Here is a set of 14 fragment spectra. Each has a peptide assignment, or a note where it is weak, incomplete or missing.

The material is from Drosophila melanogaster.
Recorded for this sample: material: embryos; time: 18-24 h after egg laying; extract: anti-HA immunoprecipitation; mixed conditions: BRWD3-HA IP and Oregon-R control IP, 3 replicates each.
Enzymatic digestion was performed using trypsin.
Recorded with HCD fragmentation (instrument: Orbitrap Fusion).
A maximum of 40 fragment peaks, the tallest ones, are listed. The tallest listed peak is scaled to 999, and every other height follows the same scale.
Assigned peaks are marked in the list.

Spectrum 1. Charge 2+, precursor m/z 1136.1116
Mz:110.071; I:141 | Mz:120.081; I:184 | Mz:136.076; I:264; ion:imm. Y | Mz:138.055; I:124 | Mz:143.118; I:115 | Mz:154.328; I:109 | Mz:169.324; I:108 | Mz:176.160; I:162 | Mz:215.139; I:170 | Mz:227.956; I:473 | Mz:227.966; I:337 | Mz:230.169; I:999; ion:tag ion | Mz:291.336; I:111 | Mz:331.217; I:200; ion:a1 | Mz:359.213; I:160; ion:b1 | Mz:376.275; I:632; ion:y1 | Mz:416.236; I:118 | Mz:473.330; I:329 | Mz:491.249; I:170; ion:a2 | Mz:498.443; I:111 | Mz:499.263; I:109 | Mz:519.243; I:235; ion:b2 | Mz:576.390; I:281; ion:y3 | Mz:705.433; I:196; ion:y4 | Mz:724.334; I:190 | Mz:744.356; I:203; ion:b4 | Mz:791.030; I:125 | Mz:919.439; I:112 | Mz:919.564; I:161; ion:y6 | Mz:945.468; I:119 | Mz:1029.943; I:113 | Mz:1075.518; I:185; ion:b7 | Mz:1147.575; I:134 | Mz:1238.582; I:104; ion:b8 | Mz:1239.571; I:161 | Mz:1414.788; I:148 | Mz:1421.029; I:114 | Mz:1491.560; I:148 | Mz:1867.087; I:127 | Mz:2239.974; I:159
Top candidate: [TMT6plex]-EC[Carbamidomethyl]PQLSMYITLESIK[TMT6plex] as its M+1 isotope (prob. 0.99)
Molecular formula: C95[13C]8H170N20[15N]2O30S2 | Matched intensity: 47% | Taxon: Drosophila melanogaster

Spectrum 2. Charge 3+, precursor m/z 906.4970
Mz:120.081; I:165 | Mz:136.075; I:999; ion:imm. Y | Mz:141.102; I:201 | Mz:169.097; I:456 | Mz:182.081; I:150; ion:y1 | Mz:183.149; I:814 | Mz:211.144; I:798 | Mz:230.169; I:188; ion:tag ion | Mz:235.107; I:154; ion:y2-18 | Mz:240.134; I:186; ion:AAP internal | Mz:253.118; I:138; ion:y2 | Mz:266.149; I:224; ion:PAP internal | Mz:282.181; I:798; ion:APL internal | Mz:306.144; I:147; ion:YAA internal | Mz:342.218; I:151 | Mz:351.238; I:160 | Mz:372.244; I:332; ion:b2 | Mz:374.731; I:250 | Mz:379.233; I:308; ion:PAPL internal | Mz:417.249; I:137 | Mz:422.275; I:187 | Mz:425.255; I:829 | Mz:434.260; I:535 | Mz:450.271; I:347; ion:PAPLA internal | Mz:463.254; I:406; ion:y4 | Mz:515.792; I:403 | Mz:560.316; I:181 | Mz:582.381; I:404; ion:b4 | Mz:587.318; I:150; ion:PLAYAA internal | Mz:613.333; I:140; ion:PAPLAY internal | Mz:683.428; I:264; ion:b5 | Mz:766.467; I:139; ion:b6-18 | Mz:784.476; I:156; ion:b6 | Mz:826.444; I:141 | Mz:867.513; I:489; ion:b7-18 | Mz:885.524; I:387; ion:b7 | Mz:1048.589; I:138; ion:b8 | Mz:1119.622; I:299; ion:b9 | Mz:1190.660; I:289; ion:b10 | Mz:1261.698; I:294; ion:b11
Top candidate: [TMT6plex]-AAPLTTTYAAAPAPLAYAAAPAPLAY (prob. 0.90)
Molecular formula: C126[13C]4H198N27[15N]O35 | Matched intensity: 58% | Taxon: Drosophila melanogaster | Termini: one end was not made by the enzyme

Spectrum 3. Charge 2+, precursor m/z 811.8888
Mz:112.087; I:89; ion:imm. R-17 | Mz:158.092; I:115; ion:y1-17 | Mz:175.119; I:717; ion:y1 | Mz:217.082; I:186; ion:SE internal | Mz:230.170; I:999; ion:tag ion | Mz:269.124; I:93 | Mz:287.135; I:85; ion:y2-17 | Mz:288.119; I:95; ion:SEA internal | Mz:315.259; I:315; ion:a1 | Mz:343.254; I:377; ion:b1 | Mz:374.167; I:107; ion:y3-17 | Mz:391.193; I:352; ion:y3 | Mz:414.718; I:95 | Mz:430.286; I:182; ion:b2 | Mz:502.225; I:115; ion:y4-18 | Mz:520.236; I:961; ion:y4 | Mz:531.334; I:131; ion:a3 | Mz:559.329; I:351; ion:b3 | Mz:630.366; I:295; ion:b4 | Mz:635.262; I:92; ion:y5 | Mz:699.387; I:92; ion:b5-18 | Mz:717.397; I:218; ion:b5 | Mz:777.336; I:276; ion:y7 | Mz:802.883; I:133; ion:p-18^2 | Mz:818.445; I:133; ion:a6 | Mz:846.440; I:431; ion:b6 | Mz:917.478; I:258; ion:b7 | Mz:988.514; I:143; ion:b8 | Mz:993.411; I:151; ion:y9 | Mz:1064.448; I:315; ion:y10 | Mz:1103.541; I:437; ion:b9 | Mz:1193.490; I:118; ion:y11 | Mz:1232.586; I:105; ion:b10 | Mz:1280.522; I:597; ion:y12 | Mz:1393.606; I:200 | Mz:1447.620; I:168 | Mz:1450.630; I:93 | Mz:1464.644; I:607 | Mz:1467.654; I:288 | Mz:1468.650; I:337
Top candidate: [TMT6plex]-LSEASQ[Deamidated]AADESER (prob. 0.99)
Molecular formula: C62[13C]4H108N17[15N]O29 | Matched intensity: 83%

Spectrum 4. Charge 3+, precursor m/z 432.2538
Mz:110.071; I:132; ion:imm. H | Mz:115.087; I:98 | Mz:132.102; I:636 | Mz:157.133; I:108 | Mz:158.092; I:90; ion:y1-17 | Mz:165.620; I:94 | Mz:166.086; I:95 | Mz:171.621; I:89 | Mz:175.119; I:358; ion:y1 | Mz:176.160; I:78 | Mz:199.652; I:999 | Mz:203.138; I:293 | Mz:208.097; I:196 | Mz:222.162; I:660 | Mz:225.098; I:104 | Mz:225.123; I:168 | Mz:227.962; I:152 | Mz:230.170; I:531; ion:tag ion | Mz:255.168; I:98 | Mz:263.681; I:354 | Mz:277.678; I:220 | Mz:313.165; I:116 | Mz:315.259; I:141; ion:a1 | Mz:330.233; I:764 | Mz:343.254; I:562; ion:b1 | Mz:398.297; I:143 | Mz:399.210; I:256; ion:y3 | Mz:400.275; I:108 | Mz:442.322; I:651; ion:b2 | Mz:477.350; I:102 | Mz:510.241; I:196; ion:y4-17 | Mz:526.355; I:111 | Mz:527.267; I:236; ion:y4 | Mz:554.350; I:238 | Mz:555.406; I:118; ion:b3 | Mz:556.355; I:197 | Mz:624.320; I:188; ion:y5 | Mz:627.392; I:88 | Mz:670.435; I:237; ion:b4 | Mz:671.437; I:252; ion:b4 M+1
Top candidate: [TMT6plex]-IVIDPQSHR as its M+1 isotope (prob. 0.99)
Molecular formula: C54[13C]4H97N16[15N]O16 | Matched intensity: 38%

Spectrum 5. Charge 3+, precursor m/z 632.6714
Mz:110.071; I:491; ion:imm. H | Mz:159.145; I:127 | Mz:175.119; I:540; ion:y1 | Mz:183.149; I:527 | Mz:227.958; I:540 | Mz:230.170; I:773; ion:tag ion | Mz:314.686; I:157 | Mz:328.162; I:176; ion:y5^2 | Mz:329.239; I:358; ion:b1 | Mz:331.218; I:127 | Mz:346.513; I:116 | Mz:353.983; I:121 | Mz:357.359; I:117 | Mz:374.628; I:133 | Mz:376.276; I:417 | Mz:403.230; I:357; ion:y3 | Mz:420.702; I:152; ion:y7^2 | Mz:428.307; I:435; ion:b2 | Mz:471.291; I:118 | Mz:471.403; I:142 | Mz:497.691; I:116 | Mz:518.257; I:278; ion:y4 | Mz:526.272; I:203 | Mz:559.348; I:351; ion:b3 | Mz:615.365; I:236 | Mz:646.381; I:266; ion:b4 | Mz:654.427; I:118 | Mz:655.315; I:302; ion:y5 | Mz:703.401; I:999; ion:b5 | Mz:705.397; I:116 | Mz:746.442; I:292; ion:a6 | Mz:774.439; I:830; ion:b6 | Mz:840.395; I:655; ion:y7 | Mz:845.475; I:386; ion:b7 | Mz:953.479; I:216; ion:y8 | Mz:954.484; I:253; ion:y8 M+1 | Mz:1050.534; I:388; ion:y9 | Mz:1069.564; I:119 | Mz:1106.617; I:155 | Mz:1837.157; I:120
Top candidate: [TMT6plex]-VVMSGAAPIGQHDVER as its M+1 isotope (prob. 0.99)
Molecular formula: C78[13C]4H136N23[15N]O25S | Matched intensity: 69% | Taxon: Drosophila melanogaster

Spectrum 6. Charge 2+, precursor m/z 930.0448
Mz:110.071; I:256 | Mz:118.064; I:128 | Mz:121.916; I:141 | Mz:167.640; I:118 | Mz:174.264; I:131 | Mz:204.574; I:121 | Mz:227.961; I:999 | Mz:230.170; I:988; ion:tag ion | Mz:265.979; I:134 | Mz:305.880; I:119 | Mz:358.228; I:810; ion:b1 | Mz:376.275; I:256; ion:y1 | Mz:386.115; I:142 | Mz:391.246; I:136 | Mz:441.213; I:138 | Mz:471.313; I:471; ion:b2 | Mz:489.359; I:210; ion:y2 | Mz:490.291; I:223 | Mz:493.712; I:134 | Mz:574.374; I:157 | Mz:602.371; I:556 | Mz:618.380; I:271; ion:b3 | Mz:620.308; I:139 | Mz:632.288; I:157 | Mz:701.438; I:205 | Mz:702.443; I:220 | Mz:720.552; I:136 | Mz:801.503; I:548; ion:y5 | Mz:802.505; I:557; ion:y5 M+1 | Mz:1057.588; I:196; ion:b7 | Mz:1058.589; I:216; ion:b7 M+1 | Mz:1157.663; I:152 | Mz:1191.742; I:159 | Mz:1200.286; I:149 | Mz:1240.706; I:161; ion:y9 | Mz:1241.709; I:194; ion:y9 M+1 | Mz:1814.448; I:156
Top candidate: [TMT6plex]-QIFPNIDPSQLK[TMT6plex] as its M+1 isotope (prob. 0.99)
Molecular formula: C80[13C]8H142N18[15N]2O23 | Matched intensity: 49% | Taxon: Drosophila melanogaster

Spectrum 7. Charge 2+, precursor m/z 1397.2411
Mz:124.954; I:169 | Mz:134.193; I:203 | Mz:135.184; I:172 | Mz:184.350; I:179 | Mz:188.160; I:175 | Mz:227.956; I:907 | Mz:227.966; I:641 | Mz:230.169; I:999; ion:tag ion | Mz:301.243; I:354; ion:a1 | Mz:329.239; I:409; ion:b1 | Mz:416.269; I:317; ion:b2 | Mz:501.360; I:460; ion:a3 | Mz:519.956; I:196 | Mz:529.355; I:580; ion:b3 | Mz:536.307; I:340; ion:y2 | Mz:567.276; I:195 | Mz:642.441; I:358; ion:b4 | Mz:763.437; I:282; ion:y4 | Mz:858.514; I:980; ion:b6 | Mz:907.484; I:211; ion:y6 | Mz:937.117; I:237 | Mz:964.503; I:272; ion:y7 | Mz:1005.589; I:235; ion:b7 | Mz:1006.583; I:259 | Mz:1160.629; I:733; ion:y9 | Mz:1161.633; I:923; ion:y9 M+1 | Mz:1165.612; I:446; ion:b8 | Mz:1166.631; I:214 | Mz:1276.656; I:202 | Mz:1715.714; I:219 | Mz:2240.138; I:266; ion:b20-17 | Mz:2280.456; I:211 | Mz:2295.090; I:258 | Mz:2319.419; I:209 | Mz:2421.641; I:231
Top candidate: [TMT6plex]-VSLLTDFC[Carbamidomethyl]PALADPVGGSQVC[Carbamidomethyl]K[TMT6plex] as its M+1 isotope (prob. 0.99)
Molecular formula: C117[13C]8H204N28[15N]2O37S2 | Matched intensity: 63%

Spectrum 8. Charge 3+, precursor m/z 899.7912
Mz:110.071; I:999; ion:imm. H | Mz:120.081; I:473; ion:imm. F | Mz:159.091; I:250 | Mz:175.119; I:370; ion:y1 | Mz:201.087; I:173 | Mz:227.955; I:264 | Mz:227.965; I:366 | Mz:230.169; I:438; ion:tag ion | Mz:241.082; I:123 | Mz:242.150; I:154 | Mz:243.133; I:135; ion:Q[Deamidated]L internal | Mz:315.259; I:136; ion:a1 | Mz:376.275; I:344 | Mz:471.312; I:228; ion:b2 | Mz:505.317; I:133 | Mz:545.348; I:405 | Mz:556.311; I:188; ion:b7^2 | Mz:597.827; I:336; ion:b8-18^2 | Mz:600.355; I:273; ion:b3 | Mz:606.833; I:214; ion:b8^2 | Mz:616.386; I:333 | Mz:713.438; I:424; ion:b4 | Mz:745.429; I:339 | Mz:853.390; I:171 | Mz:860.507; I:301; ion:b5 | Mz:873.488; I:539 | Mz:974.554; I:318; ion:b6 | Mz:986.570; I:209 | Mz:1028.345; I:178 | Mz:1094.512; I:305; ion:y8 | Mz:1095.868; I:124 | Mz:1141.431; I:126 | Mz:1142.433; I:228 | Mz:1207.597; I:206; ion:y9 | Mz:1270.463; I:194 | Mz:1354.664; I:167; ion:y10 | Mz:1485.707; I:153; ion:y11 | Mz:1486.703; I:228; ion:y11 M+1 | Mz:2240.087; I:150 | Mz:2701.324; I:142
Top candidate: [TMT6plex]-LQQ[Deamidated]LFNHTMFILEQEEYQR (prob. 0.98)
Molecular formula: C119[13C]4H186N29[15N]O36S | Matched intensity: 54%

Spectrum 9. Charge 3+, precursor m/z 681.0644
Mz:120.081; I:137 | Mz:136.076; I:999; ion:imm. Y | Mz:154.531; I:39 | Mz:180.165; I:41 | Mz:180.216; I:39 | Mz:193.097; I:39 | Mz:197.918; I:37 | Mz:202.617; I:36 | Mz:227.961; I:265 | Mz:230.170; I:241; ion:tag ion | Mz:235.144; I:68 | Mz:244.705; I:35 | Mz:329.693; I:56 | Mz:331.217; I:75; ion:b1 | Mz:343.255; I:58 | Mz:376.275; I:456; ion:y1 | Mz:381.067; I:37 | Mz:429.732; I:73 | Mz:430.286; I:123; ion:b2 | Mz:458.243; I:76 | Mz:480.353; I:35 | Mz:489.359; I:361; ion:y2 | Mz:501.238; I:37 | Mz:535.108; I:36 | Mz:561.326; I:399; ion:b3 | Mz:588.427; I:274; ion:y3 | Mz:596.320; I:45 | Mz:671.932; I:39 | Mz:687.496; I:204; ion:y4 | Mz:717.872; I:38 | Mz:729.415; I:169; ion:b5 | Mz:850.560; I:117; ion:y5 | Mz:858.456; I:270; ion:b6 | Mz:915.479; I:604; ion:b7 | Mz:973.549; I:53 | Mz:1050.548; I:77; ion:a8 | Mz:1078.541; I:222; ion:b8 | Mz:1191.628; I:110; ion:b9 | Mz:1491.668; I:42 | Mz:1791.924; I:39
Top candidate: [TMT6plex]-TVMPAEGYLYVVLK[TMT6plex] (prob. 0.99)
Molecular formula: C91[13C]8H159N17[15N]2O24S | Matched intensity: 77% | Termini: one end was not made by the enzyme

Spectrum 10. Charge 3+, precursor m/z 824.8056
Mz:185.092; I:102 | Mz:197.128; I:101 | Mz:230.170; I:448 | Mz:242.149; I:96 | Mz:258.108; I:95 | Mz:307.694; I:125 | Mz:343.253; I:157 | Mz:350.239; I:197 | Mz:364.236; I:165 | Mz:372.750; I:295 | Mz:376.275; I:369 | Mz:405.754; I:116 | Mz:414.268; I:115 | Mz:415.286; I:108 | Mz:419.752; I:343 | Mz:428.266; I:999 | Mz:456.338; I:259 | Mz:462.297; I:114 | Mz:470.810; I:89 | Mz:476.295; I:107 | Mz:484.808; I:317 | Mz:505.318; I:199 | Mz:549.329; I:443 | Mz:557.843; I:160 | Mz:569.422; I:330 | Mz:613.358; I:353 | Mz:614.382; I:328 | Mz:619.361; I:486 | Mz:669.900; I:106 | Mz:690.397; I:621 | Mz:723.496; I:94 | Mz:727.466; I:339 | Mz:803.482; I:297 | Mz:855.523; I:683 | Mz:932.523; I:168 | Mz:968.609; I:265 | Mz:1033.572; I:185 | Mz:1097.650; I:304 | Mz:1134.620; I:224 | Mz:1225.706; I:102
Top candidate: unknown

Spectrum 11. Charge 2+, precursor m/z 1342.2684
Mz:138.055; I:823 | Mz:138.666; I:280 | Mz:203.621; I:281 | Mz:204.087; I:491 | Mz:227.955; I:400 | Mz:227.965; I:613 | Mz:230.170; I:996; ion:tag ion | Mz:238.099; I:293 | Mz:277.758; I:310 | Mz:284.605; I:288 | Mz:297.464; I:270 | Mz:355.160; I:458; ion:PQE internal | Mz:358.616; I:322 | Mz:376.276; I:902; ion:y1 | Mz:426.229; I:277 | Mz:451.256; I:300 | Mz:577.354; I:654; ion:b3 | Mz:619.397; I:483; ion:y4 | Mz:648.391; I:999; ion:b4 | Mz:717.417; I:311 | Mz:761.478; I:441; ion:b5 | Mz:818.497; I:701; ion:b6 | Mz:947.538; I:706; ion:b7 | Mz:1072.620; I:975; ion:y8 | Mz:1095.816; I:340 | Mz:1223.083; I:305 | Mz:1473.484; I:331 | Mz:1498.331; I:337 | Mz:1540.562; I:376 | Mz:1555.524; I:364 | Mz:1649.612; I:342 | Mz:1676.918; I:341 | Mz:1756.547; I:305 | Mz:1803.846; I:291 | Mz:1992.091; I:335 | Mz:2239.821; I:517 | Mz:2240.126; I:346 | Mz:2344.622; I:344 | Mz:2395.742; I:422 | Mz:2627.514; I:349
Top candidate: [TMT6plex]-LFSAIGEPIPQEVPQEVTAAK[TMT6plex] as its M+1 isotope (prob. 0.90)
Molecular formula: C117[13C]8H202N26[15N]2O36 | Matched intensity: 40% | Taxon: Drosophila melanogaster

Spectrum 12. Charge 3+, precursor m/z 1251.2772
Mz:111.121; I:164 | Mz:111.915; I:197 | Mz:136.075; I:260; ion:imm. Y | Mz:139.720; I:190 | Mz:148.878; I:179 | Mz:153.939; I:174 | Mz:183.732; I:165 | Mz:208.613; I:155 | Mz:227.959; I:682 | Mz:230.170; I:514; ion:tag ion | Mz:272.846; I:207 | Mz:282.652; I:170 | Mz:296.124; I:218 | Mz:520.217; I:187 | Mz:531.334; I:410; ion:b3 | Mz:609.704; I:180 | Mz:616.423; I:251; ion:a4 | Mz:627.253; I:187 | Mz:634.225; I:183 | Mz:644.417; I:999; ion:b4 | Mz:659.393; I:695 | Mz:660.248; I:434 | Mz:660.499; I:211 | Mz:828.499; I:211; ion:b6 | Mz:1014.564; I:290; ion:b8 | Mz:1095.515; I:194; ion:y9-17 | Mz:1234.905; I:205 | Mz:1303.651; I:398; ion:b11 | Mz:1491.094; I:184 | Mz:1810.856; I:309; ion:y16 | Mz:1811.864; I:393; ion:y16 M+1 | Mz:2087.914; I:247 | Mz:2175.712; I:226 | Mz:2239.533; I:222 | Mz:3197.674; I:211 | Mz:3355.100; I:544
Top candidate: [TMT6plex]-LTSIPSADSSDMYMLVPDTVASQLEDTEHVNR as its M+1 isotope (prob. 0.60); alternatively anything else (prob. 0.40)

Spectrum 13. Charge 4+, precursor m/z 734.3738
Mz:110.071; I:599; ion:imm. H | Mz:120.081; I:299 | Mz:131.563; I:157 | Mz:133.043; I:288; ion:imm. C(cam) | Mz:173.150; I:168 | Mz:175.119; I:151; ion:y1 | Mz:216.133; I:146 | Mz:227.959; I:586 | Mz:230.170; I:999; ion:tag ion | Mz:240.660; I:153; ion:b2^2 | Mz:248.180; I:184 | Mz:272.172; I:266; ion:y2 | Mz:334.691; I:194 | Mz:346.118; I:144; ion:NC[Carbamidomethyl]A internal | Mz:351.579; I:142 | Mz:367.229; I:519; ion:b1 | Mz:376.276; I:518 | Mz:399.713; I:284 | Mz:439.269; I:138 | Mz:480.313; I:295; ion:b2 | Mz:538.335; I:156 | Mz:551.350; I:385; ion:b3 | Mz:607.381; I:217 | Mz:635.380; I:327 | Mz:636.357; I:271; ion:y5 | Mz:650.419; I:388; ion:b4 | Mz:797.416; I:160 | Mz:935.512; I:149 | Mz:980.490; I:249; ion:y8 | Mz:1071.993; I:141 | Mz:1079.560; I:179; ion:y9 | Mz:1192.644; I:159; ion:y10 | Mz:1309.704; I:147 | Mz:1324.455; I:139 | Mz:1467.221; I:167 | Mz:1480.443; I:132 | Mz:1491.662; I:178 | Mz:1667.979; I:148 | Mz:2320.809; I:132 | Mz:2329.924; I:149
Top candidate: [TMT6plex]-HIAVC[Carbamidomethyl]SNDGLNC[Carbamidomethyl]AVLVTQDVHQPR as its M+2 isotope (prob. 0.80); alternatively anything else (prob. 0.20)

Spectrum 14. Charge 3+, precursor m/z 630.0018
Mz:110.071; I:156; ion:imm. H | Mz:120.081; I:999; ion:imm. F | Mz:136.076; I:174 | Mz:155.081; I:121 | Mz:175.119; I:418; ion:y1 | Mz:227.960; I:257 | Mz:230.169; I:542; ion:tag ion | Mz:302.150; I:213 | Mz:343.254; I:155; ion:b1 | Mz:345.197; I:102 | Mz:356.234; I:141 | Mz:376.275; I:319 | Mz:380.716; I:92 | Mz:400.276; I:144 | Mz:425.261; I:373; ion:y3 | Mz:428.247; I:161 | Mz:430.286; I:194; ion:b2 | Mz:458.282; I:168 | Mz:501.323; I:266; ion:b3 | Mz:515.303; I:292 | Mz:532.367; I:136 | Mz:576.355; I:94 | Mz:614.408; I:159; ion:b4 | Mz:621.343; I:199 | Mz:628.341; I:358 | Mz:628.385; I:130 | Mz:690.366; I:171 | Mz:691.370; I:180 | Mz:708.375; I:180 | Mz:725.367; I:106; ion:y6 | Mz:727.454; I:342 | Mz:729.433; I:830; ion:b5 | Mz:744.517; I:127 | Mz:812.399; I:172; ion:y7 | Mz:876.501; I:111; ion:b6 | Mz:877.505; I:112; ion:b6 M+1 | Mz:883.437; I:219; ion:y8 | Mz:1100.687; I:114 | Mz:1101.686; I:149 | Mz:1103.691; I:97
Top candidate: [TMT6plex]-LSALDFQASNADHLR as its M+1 isotope (prob. 0.99)
Molecular formula: C79[13C]4H132N23[15N]O26 | Matched intensity: 52% | Taxon: Drosophila melanogaster